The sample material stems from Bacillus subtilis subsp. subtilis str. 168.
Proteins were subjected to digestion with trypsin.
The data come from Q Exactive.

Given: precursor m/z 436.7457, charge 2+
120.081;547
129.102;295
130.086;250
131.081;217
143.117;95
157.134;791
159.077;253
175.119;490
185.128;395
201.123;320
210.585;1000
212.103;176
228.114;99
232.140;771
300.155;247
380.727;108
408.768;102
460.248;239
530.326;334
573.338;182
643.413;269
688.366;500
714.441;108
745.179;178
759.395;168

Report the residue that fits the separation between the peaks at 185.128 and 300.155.
Between the peaks lies a gap of 115.027, matching aspartate (D), for which the residue mass is 115.027.

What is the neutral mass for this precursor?
From (m/z − 1.00728) × 2 we get 871.477 Da.

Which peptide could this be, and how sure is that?
LADILDGR
Estimated probability: 0.99
Next best: none

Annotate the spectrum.
157.134 a2
175.119 y1
185.128 b2
232.140 y2
300.155 b3
460.248 y4
573.338 y5
688.366 y6
759.395 y7

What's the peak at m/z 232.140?
m/z 232.140: y2, the last 2 residues (GR), charge 1+.